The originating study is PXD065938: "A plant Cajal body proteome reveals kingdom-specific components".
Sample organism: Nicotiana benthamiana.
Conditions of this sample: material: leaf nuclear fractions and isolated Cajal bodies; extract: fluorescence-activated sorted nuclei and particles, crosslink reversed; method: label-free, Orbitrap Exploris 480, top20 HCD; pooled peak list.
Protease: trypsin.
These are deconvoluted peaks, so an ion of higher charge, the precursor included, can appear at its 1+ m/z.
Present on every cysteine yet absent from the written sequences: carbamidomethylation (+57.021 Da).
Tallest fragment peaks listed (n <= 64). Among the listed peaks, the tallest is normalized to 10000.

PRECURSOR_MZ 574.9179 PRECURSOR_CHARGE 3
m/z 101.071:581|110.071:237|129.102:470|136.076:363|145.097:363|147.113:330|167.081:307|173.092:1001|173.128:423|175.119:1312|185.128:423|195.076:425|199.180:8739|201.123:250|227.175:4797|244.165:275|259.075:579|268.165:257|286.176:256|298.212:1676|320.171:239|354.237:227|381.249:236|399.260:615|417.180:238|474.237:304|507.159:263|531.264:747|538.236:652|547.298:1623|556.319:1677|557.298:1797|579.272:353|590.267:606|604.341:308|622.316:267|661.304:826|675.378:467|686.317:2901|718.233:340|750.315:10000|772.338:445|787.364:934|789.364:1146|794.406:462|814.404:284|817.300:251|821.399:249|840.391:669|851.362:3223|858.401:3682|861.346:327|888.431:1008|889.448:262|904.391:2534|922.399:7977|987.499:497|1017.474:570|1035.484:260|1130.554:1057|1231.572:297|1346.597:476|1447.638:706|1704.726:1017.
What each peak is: 101.071 [a1], 110.071 [imm(H)], 136.076 [imm(Y)], 175.119 [y1], 259.075 [b2-NH3], 590.267 [y4], 661.304 [y5], 718.233 [b6-H2O], 772.338 [y6-NH3], 789.364 [y6], 817.300 [b7-H2O], 888.431 [y7], 987.499 [y8], 1231.572 [y10], 1346.597 [y11], 1447.638 [y12]
Match: QM(ox)TDDEVVQAHYDR - very likely
Mods: oxidation on M2
Theoretical neutral mass: 1721.7315 Da
Error: +0.2 ppm
Explained intensity: 13%
Bond coverage: 9 of 13
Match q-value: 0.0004
Observed mass: 1721.732 Da
Order taken from the database: Q1-M2, D5-E6, H11-D13